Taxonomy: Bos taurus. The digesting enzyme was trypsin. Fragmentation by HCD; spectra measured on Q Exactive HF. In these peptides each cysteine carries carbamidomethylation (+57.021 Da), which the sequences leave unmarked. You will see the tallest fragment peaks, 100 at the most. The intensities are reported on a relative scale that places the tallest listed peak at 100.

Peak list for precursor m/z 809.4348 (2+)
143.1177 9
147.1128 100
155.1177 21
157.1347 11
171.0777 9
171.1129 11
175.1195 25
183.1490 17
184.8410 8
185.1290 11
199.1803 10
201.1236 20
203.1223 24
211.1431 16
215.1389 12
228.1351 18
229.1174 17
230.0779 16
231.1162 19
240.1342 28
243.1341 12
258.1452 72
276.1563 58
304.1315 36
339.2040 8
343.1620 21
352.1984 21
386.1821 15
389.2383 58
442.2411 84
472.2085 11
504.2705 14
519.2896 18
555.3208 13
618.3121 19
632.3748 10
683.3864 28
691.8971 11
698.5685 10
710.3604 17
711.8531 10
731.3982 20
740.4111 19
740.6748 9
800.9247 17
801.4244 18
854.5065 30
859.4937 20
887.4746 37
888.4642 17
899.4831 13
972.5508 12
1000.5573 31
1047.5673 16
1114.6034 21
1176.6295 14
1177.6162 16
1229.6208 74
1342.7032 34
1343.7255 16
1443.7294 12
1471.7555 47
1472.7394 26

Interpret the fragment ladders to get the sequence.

At charge 2+, a precursor m/z of 809.4348 gives a neutral mass of 1616.855 Da.

Take water plus a proton (19.018) as the start and read the y series from the C-terminus:
y1 147.1128: +128.0950 = K
y2 276.1563: +129.0435 = E
y3 389.2383: +113.0820 = L/I
y4 504.2705: +115.0322 = D
y5 618.3121: +114.0416 = N
y6 731.3982: +113.0861 = L/I
y ion 1176.6295: +445.2313 = a stretch that the mass alone does not identify
End of the y ladder to MH+: 441.23 = a stretch that the mass alone does not identify

b series (read from the N-terminus; start 1.007, a proton):
b ion 442.2411: +441.2338 = a stretch that the mass alone does not identify
b ion 555.3208: +113.0797 = L/I
b ion 683.3864: +128.0656 = Q
b ion 740.4111: +57.0247 = G
b ion 887.4746: +147.0635 = F
b ion 1000.5573: +113.0827 = L/I
b ion 1114.6034: +114.0461 = N
b ion 1229.6208: +115.0174 = D
b ion 1342.7032: +113.0824 = L/I
b ion 1471.7555: +129.0523 = E
Subtracting water and the last b ion from MH+: 128.10 = K

What the steps support is [441.2338 Da]LQGFLNDLEK; they leave the rest open. L is written for L/I.

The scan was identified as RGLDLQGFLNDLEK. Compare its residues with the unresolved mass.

RGLD weighs 441.234, for the gap of 441.2338.
Its calculated mass is 1616.852 Da, and the precursor gives 1616.855.

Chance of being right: 99%
Identified fragments: 143.1177 internal GL-CO; 147.1128 y1; 171.1129 internal GL; 201.1236 internal LD-CO; 215.1389 internal LE-CO; 228.1351 internal LN; 229.1174 internal LD; 230.0779 internal ND; 243.1341 internal LE; 258.1452 y2-H2O; 276.1563 y2; 343.1620 internal LND; 389.2383 y3; 442.2411 b4; 504.2705 y4; 555.3208 b5; 618.3121 y5; 683.3864 b6; 731.3982 y6; 740.4111 b7; 800.9247 precursor-NH3²⁺; 801.4244 precursor-NH3²⁺+i; 887.4746 b8; 1000.5573 b9; 1114.6034 b10; 1176.6295 y10; 1229.6208 b11; 1342.7032 b12; 1443.7294 y13-H2O; 1471.7555 b13